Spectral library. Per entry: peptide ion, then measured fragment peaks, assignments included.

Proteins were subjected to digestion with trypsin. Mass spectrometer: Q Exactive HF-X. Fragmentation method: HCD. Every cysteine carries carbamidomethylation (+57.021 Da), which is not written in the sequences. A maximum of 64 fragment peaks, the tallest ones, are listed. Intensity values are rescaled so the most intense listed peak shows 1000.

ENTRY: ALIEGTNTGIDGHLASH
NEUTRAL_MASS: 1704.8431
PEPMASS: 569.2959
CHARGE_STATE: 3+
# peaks
moz = 102.057, relInt = 69, annotation = immonium E
moz = 104.055, relInt = 79
moz = 110.073, relInt = 243, annotation = immonium H
moz = 115.088, relInt = 73
moz = 120.082, relInt = 134
moz = 129.104, relInt = 327
moz = 130.088, relInt = 84
moz = 136.078, relInt = 258
moz = 143.120, relInt = 128
moz = 147.115, relInt = 186
moz = 156.079, relInt = 444, annotation = y1
moz = 157.136, relInt = 1000, annotation = a2
moz = 160.082, relInt = 77
moz = 169.136, relInt = 186
moz = 175.121, relInt = 118
moz = 185.131, relInt = 830, annotation = b2
moz = 197.131, relInt = 106
moz = 199.183, relInt = 168, annotation = int LI-CO
moz = 215.142, relInt = 347, annotation = int IE-CO
moz = 216.101, relInt = 147, annotation = int TN
moz = 225.102, relInt = 70, annotation = y2-H2O
moz = 227.179, relInt = 73, annotation = int LI
moz = 233.135, relInt = 421
moz = 234.141, relInt = 100
moz = 243.112, relInt = 219, annotation = y2
moz = 243.138, relInt = 321, annotation = int IE
moz = 261.130, relInt = 162
moz = 298.216, relInt = 158, annotation = b3
moz = 314.147, relInt = 183, annotation = y3
moz = 374.217, relInt = 78
moz = 385.262, relInt = 105
moz = 427.236, relInt = 126, annotation = y4
moz = 428.257, relInt = 115
moz = 453.731, relInt = 73, annotation = y9^2+
moz = 485.203, relInt = 82
moz = 504.256, relInt = 96, annotation = y10^2+
moz = 536.831, relInt = 103
moz = 552.272, relInt = 68, annotation = y11-H2O^2+
moz = 552.766, relInt = 68, annotation = y11-NH3^2+
moz = 561.263, relInt = 109
moz = 561.351, relInt = 70
moz = 606.808, relInt = 91
moz = 611.802, relInt = 81, annotation = y12^2+
moz = 621.318, relInt = 223, annotation = y6
moz = 631.309, relInt = 117
moz = 631.805, relInt = 129
moz = 640.314, relInt = 316
moz = 686.824, relInt = 83
moz = 687.318, relInt = 162
moz = 695.828, relInt = 197, annotation = y14-H2O^2+
moz = 704.836, relInt = 178, annotation = y14^2+
moz = 711.460, relInt = 371
moz = 736.347, relInt = 404, annotation = y7
moz = 761.380, relInt = 69, annotation = y15^2+
moz = 762.453, relInt = 122
moz = 763.451, relInt = 184
moz = 847.403, relInt = 69
moz = 849.428, relInt = 138, annotation = y8
moz = 875.531, relInt = 127
moz = 876.535, relInt = 308
moz = 906.455, relInt = 436, annotation = y9
moz = 1007.503, relInt = 170, annotation = y10
moz = 1010.612, relInt = 196
moz = 1121.543, relInt = 78, annotation = y11
$$$$
Reliability: 99%

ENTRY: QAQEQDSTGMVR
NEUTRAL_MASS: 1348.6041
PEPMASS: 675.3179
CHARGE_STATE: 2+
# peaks
moz = 101.073, relInt = 136, annotation = a1
moz = 106.824, relInt = 37
moz = 129.068, relInt = 32
moz = 145.063, relInt = 29
moz = 155.084, relInt = 34
moz = 172.110, relInt = 53, annotation = a2
moz = 175.121, relInt = 107, annotation = y1
moz = 182.095, relInt = 57, annotation = b2-H2O
moz = 183.079, relInt = 38, annotation = b2-NH3
moz = 186.090, relInt = 56
moz = 199.110, relInt = 46
moz = 200.106, relInt = 83, annotation = b2
moz = 203.069, relInt = 74
moz = 216.101, relInt = 24
moz = 227.106, relInt = 124
moz = 241.084, relInt = 39
moz = 242.080, relInt = 40
moz = 258.112, relInt = 58
moz = 259.107, relInt = 136
moz = 260.089, relInt = 67
moz = 274.191, relInt = 41, annotation = y2
moz = 277.118, relInt = 332
moz = 283.107, relInt = 33
moz = 301.118, relInt = 84
moz = 310.155, relInt = 25, annotation = b3-H2O
moz = 311.139, relInt = 152, annotation = b3-NH3
moz = 325.119, relInt = 44
moz = 328.165, relInt = 38, annotation = b3
moz = 338.187, relInt = 40
moz = 343.128, relInt = 53
moz = 352.130, relInt = 25
moz = 353.113, relInt = 88
moz = 360.155, relInt = 30
moz = 368.180, relInt = 75
moz = 370.140, relInt = 155
moz = 371.124, relInt = 106
moz = 388.151, relInt = 284
moz = 439.201, relInt = 25, annotation = b4-H2O
moz = 440.183, relInt = 53, annotation = b4-NH3
moz = 462.255, relInt = 86, annotation = y4
moz = 481.229, relInt = 82
moz = 509.255, relInt = 99
moz = 536.253, relInt = 53
moz = 536.754, relInt = 54
moz = 563.305, relInt = 58, annotation = y5
moz = 566.764, relInt = 73, annotation = y10-H2O^2+
moz = 596.237, relInt = 25
moz = 614.247, relInt = 50
moz = 638.298, relInt = 25
moz = 650.338, relInt = 135, annotation = y6
moz = 657.300, relInt = 25
moz = 657.801, relInt = 56
moz = 666.313, relInt = 459, annotation = precursor-H2O^2+
moz = 735.352, relInt = 544
moz = 765.367, relInt = 187, annotation = y7
moz = 864.395, relInt = 57
moz = 876.404, relInt = 28, annotation = y8-NH3
moz = 893.426, relInt = 140, annotation = y8
moz = 944.433, relInt = 31
moz = 961.450, relInt = 1000
moz = 1004.462, relInt = 26, annotation = y9-H2O
moz = 1022.473, relInt = 133, annotation = y9
moz = 1133.507, relInt = 27, annotation = y10-NH3
moz = 1150.528, relInt = 74, annotation = y10
$$$$
Reliability: 99%

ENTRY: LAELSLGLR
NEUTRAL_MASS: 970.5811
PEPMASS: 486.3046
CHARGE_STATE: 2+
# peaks
moz = 102.057, relInt = 47, annotation = immonium E
moz = 127.088, relInt = 13
moz = 157.136, relInt = 707, annotation = a2
moz = 157.149, relInt = 11
moz = 158.094, relInt = 22, annotation = y1-NH3
moz = 171.115, relInt = 12, annotation = int LG
moz = 173.094, relInt = 34, annotation = int AE-CO
moz = 173.131, relInt = 29, annotation = int LS-CO
moz = 175.121, relInt = 119, annotation = y1
moz = 185.131, relInt = 759, annotation = b2
moz = 197.131, relInt = 34
moz = 201.090, relInt = 109, annotation = int AE
moz = 201.125, relInt = 28, annotation = int LS
moz = 215.142, relInt = 77, annotation = int EL-CO
moz = 217.445, relInt = 11
moz = 225.126, relInt = 19, annotation = int EL-H2O
moz = 243.137, relInt = 35, annotation = int EL
moz = 254.152, relInt = 10
moz = 258.147, relInt = 13, annotation = int SLG
moz = 271.180, relInt = 12, annotation = y2-NH3
moz = 273.177, relInt = 25, annotation = y5^2+
moz = 286.179, relInt = 40, annotation = a3
moz = 288.206, relInt = 26, annotation = y2
moz = 296.201, relInt = 21
moz = 300.937, relInt = 33
moz = 312.159, relInt = 32
moz = 314.175, relInt = 341, annotation = b3
moz = 328.201, relInt = 52, annotation = y3-NH3
moz = 345.229, relInt = 292, annotation = y3
moz = 367.238, relInt = 13
moz = 379.239, relInt = 19
moz = 383.196, relInt = 28
moz = 399.264, relInt = 14, annotation = a4
moz = 401.207, relInt = 20, annotation = int AELS
moz = 407.235, relInt = 11
moz = 417.815, relInt = 14
moz = 425.243, relInt = 13
moz = 427.261, relInt = 15, annotation = b4
moz = 441.286, relInt = 16, annotation = y4-NH3
moz = 458.315, relInt = 194, annotation = y4
moz = 482.267, relInt = 25
moz = 496.284, relInt = 16, annotation = b5-H2O
moz = 527.336, relInt = 15, annotation = y5-H2O
moz = 528.327, relInt = 11
moz = 545.348, relInt = 778, annotation = y5
moz = 640.421, relInt = 16, annotation = y6-H2O
moz = 658.433, relInt = 632, annotation = y6
moz = 769.467, relInt = 102, annotation = y7-H2O
moz = 787.477, relInt = 1000, annotation = y7
moz = 822.489, relInt = 13
moz = 840.509, relInt = 33, annotation = y8-H2O
moz = 858.515, relInt = 545, annotation = y8
moz = 868.500, relInt = 11
$$$$
Reliability: 99%

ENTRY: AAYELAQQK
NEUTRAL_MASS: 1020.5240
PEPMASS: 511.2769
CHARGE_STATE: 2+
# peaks
moz = 101.073, relInt = 26, annotation = immonium Q
moz = 110.073, relInt = 56
moz = 115.088, relInt = 236, annotation = a2
moz = 119.051, relInt = 24
moz = 120.083, relInt = 35
moz = 122.073, relInt = 37
moz = 129.104, relInt = 154, annotation = y1-H2O
moz = 130.088, relInt = 143, annotation = y1-NH3
moz = 136.078, relInt = 1000, annotation = immonium Y
moz = 143.084, relInt = 148, annotation = b2
moz = 147.115, relInt = 183, annotation = y1
moz = 150.068, relInt = 29
moz = 167.095, relInt = 166
moz = 175.122, relInt = 44
moz = 178.063, relInt = 120
moz = 195.090, relInt = 293
moz = 199.183, relInt = 28
moz = 200.106, relInt = 31, annotation = int AQ
moz = 207.116, relInt = 80, annotation = int AY-CO
moz = 235.110, relInt = 56, annotation = int AY
moz = 257.165, relInt = 52, annotation = y2-H2O
moz = 258.148, relInt = 74, annotation = y2-NH3
moz = 260.200, relInt = 70
moz = 261.127, relInt = 29
moz = 265.122, relInt = 200, annotation = int YE-CO
moz = 275.175, relInt = 89, annotation = y2
moz = 291.125, relInt = 28
moz = 293.117, relInt = 255, annotation = int YE
moz = 300.949, relInt = 32
moz = 306.150, relInt = 80, annotation = b3
moz = 309.135, relInt = 44
moz = 313.193, relInt = 26, annotation = int LAQ
moz = 326.187, relInt = 65
moz = 328.165, relInt = 22, annotation = int AQQ
moz = 364.156, relInt = 35, annotation = int AYE
moz = 380.173, relInt = 28
moz = 385.224, relInt = 73, annotation = y3-H2O
moz = 386.208, relInt = 94, annotation = y3-NH3
moz = 403.233, relInt = 62, annotation = y3
moz = 406.206, relInt = 37
moz = 407.200, relInt = 27, annotation = a4
moz = 435.193, relInt = 48, annotation = b4
moz = 440.239, relInt = 51, annotation = y7^2+
moz = 441.252, relInt = 24, annotation = int LAQQ
moz = 474.274, relInt = 298, annotation = y4
moz = 477.242, relInt = 33, annotation = int AYEL
moz = 480.289, relInt = 39
moz = 483.254, relInt = 32
moz = 488.740, relInt = 30
moz = 494.241, relInt = 87
moz = 503.257, relInt = 33
moz = 570.334, relInt = 25, annotation = y5-NH3
moz = 587.359, relInt = 451, annotation = y5
moz = 600.266, relInt = 42
moz = 643.355, relInt = 52
moz = 698.396, relInt = 77, annotation = y6-H2O
moz = 714.394, relInt = 52
moz = 716.404, relInt = 342, annotation = y6
moz = 746.315, relInt = 22
moz = 763.323, relInt = 63
moz = 796.372, relInt = 56
moz = 828.436, relInt = 160
moz = 879.469, relInt = 209, annotation = y7
moz = 950.509, relInt = 31, annotation = y8
$$$$
Reliability: 99%

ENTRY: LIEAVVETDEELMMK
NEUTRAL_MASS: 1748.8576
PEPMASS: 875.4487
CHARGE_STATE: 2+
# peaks
moz = 120.082, relInt = 62
moz = 129.104, relInt = 66, annotation = y1-H2O
moz = 136.077, relInt = 83
moz = 147.115, relInt = 119, annotation = y1
moz = 199.183, relInt = 1000, annotation = a2
moz = 201.090, relInt = 201, annotation = int EA
moz = 213.163, relInt = 49
moz = 217.136, relInt = 117
moz = 227.178, relInt = 788, annotation = b2
moz = 228.138, relInt = 54
moz = 229.120, relInt = 50, annotation = int VE
moz = 243.137, relInt = 103, annotation = int IE
moz = 245.132, relInt = 351
moz = 254.154, relInt = 52
moz = 262.158, relInt = 45
moz = 278.157, relInt = 151, annotation = y2
moz = 282.147, relInt = 61, annotation = int EAV-H2O
moz = 300.159, relInt = 291, annotation = int EAV
moz = 300.942, relInt = 67
moz = 314.175, relInt = 215, annotation = int IEA
moz = 316.208, relInt = 78
moz = 324.232, relInt = 47
moz = 342.170, relInt = 47
moz = 344.201, relInt = 551
moz = 356.222, relInt = 413, annotation = b3
moz = 385.192, relInt = 57
moz = 385.248, relInt = 75
moz = 395.232, relInt = 45
moz = 399.228, relInt = 63, annotation = int EAVV
moz = 405.202, relInt = 94
moz = 409.198, relInt = 179, annotation = y3
moz = 413.245, relInt = 340, annotation = int IEAV
moz = 427.260, relInt = 602, annotation = b4
moz = 431.235, relInt = 161
moz = 457.287, relInt = 193
moz = 471.306, relInt = 100
moz = 481.308, relInt = 77
moz = 484.257, relInt = 95
moz = 498.335, relInt = 128, annotation = a5
moz = 502.273, relInt = 132
moz = 512.315, relInt = 113
moz = 522.285, relInt = 160, annotation = y4
moz = 526.330, relInt = 289, annotation = b5
moz = 542.380, relInt = 84
moz = 570.372, relInt = 185
moz = 615.361, relInt = 54
moz = 625.401, relInt = 55, annotation = b6
moz = 631.313, relInt = 55
moz = 649.327, relInt = 844
moz = 651.330, relInt = 89, annotation = y5
moz = 657.406, relInt = 55
moz = 717.299, relInt = 63
moz = 780.372, relInt = 121, annotation = y6
moz = 816.376, relInt = 61
moz = 848.341, relInt = 49
moz = 895.401, relInt = 128, annotation = y7
moz = 947.412, relInt = 48
moz = 996.450, relInt = 372, annotation = y8
moz = 1107.488, relInt = 90, annotation = y9-H2O
moz = 1125.494, relInt = 580, annotation = y9
moz = 1224.564, relInt = 940, annotation = y10
moz = 1323.635, relInt = 277, annotation = y11
moz = 1394.669, relInt = 219, annotation = y12
moz = 1523.718, relInt = 220, annotation = y13
$$$$
Reliability: 99%